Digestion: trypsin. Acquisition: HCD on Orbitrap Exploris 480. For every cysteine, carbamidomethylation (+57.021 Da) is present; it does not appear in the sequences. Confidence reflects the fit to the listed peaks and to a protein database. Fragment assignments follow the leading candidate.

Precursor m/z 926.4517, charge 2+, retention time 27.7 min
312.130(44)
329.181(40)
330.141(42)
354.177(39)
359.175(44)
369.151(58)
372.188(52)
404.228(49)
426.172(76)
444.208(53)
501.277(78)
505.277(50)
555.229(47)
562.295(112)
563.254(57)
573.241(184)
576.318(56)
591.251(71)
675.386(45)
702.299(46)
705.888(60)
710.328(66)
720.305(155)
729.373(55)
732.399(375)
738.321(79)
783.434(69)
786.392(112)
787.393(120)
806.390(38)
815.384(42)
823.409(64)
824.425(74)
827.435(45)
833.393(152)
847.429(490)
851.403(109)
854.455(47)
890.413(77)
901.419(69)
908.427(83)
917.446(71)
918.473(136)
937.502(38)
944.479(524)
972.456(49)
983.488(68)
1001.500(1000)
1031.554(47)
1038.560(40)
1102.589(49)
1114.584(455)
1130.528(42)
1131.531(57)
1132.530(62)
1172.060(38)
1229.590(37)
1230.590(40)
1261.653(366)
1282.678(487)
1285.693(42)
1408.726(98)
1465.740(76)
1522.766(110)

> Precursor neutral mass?
1850.889 Da = 2 × (m/z − 1.00728).

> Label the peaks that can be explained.
404.228 (y4), 505.277 (y5 +T), 562.295 (y6 +G), 675.386 (y7 +L), 732.399 (y8 +G), 847.429 (y9 +N(deam)), 944.479 (y10 +P), 1001.500 (y11 +G), 1114.584 (y12 +L), 1261.653 (y13 +F), 1408.726 (y14 +F), 1465.740 (y15 +G), 1522.766 (y16 +G), 330.141 (b5), 591.251 (b8 +GGF), 738.321 (b9 +F), 851.403 (b10 +L), 908.427 (b11 +G), 983.488 (y11-18), 312.130 (b5-18), 369.151 (b6-18), 426.172 (b7-18), 573.241 (b8-18), 720.305 (b9-18), 833.393 (b10-18), 890.413 (b11-18), 563.254 (a8), 710.328 (a9), 823.409 (a10), 917.446 (precursor-18(2+)), 329.181 (GLGT internal)

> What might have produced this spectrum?
GSGGAGGFFLGPN(deam)GLGTSAAR
Confidence: almost certain, 99%
Other contenders: none

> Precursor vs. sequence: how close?
Error in ppm: -1.2 (calculated m/z 926.4528).